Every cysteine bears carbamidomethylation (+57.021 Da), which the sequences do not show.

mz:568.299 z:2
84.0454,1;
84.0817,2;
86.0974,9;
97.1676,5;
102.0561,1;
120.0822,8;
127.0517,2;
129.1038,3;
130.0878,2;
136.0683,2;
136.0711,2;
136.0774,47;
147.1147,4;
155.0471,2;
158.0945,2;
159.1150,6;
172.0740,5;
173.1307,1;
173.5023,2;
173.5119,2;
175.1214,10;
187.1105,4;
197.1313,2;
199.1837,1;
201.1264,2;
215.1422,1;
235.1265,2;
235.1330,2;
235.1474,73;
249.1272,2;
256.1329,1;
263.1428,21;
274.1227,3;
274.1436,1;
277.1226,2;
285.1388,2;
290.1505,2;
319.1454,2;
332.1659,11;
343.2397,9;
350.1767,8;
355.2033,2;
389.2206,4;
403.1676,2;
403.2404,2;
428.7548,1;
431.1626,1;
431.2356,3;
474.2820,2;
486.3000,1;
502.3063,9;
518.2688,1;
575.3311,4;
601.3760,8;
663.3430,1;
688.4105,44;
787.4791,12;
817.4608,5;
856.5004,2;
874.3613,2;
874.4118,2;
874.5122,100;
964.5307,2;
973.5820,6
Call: GNFEITMPVK [0.99]
PTMs: none; Formula: C51H82N12O15S; Monoisotopic mass: 1134.5743 Da; Intensity explained: 22%; Cleavages seen: 7 of 9; Protein: Cruciform DNA-recognizing protein 1 (CRP1, P38845); Protein positions: 41-50; Organism: Saccharomyces cerevisiae; Order taken from the database: G1-N2, P8-V9
Fragment assignments:
84.0454,1 [imm E-H2O];
84.0817,2 [imm K-NH3];
86.0974,9 [imm L/I];
97.1676,5 [?];
102.0561,1 [imm E];
120.0822,8 [imm F];
127.0517,2 [?];
129.1038,3 [y(1)-H2O];
130.0878,2 [y(1)-NH3];
136.0683,2 [?];
136.0711,2 [?];
136.0774,47 [?];
147.1147,4 [y(1)];
155.0471,2 [b(2)-NH3];
158.0945,2 [?];
159.1150,6 [?];
172.0740,5 [b(2)];
173.1307,1 [?];
173.5023,2 [?];
173.5119,2 [?];
175.1214,10 [?];
187.1105,4 [?];
197.1313,2 [?];
199.1837,1 [?];
201.1264,2 [?];
215.1422,1 [?];
235.1265,2 [?];
235.1330,2 [?];
235.1474,73 [?];
249.1272,2 [?];
256.1329,1 [?];
263.1428,21 [?];
274.1227,3 [?];
274.1436,1 [?];
277.1226,2 [?];
285.1388,2 [?];
290.1505,2 [?];
319.1454,2 [b(3)];
332.1659,11 [?];
343.2397,9 [y(3)];
350.1767,8 [?];
355.2033,2 [?];
389.2206,4 [?];
403.1676,2 [?];
403.2404,2 [?];
428.7548,1 [?];
431.1626,1 [b(4)-NH3];
431.2356,3 [?];
474.2820,2 [y(4)];
486.3000,1 [?];
502.3063,9 [?];
518.2688,1 [?];
575.3311,4 [y(5)];
601.3760,8 [?];
663.3430,1 [?];
688.4105,44 [y(6)];
787.4791,12 [?];
817.4608,5 [y(7)];
856.5004,2 [?];
874.3613,2 [?];
874.4118,2 [?];
874.5122,100 [?];
964.5307,2 [y(8)];
973.5820,6 [?]

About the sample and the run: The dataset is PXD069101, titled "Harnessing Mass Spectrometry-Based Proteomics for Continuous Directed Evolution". The biological source of the sample is Saccharomyces cerevisiae. Recorded for this sample: method: nano C18 LC, Orbitrap Fusion DDA, label-free. Cleaved with trypsin. For these spectra the fragmentation method was HCD.